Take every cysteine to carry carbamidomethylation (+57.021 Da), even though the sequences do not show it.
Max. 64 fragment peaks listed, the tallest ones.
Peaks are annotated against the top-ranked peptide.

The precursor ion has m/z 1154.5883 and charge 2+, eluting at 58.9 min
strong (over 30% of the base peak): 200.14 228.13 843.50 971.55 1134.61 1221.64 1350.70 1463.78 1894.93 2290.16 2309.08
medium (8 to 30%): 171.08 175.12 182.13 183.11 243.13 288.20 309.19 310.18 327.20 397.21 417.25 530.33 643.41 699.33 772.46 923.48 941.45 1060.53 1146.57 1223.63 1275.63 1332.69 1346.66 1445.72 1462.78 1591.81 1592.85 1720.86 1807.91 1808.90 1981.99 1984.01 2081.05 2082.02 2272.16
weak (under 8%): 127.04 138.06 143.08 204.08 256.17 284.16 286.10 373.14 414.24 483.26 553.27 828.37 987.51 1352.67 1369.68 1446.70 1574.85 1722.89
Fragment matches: y1+ = 175.12; a2+ = 200.14; b2+ = 228.13; LQ(+0.98) internal = 243.13; y2+ = 288.20; b3-H2O+ = 309.19; b3-NH3+ = 310.18; b3+ = 327.20; b4-NH3+ = 397.21; b4+ = 414.24; y3+ = 417.25; b5-H2O+ = 483.26; y4+ = 530.33; y5+ = 643.41; b7-H2O+ = 699.33; y6+ = 772.46; b8-NH3+ = 828.37; y7+ = 843.50; b9-NH3+ = 941.45; y8+ = 971.55; y9+ = 1134.61; y10+ = 1221.64; y11-H2O+ = 1332.69; y11+ = 1350.70; y12+ = 1463.78; y13+ = 1591.81; y14+ = 1720.86; y15+ = 1807.91; y16+ = 1894.93; y17+ = 1981.99; y18+ = 2081.05
Ranked matches:
- QVVSSSEQLQ(+0.98)SYQAEIIELR: almost certain
Share of listed intensity explained: 66% | Cleavages seen: 18 of 19 | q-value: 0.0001 | Measured neutral mass: 2307.162 Da

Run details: The biological material was derived from Homo sapiens. The study compares the glomerular proteome of two forms of C3 glomerulopathy, dense deposit disease and C3 glomerulonephritis, to explain why deposits appear dense only in dense deposit disease. Glomeruli were laser-microdissected from kidney biopsies of patient cases and controls and analysed by label-free LC-MS/MS. The sample: material: laser-microdissected glomeruli (FFPE kidney biopsy). The enzyme used for digestion was trypsin.